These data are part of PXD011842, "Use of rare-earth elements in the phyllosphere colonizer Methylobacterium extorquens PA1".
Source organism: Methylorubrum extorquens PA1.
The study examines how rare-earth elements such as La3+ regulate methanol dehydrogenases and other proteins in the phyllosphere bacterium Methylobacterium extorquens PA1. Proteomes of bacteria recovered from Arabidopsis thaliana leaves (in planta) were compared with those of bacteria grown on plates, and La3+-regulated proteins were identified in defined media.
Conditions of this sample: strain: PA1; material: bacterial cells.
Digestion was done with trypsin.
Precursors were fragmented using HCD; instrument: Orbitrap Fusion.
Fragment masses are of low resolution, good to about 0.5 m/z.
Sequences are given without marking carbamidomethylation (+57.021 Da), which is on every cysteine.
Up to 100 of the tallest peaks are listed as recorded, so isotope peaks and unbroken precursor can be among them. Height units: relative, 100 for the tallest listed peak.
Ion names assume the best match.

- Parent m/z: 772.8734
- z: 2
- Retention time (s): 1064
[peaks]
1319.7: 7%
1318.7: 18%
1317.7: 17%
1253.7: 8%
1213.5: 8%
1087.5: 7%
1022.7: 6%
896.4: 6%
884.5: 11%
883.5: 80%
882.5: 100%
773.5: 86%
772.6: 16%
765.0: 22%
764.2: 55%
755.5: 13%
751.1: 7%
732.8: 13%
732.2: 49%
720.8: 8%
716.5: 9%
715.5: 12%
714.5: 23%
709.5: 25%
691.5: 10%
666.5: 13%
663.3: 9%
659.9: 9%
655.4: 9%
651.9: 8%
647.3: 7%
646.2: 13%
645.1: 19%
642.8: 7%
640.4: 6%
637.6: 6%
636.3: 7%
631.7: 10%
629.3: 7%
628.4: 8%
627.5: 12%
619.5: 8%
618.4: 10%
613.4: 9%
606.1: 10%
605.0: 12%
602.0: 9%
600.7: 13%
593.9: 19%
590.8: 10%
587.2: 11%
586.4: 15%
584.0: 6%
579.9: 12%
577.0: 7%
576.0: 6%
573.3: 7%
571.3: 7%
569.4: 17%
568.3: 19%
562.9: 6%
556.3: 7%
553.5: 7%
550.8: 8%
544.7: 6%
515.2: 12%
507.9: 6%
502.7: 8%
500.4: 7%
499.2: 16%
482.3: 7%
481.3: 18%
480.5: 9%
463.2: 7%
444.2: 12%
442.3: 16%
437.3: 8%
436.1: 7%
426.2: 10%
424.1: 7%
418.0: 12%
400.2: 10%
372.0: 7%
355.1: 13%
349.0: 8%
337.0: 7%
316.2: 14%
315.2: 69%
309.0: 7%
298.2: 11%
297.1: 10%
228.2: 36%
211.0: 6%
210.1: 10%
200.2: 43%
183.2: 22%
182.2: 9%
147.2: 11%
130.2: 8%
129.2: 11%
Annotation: y1 +K 147.2 | y4 +EPA 444.2 | y6 +AA 586.4 | y8 +GA 714.5 | y10 +PA 882.5 | y15 1317.7 | b2 +QV 228.2 | b7 663.3 | y1-H2O 129.2 | y6-H2O 568.3 | y7-NH3 640.4 | b2-H2O 210.1 | b3-H2O 297.1 | b3-NH3 298.2 | b4-NH3 355.1 | b6-NH3 499.2 | b14-NH3 1213.5 | a2 200.2 | b3 or y3 315.2 | y5 or y11 2+ 515.2 | p-H2O 2+ 764.2 | b6-NH3 13C 500.4 | y8 13C 715.5
Candidate: QVSGSGM(+15.99)PAGAAAEPAK - 0.99
Molecular formula: C63H105N19O24S | Theoretical neutral mass: 1543.7301 Da | Intensity explained: 35% | Backbone bonds with an ion: 6 of 16 | Neutral mass: 1543.732 Da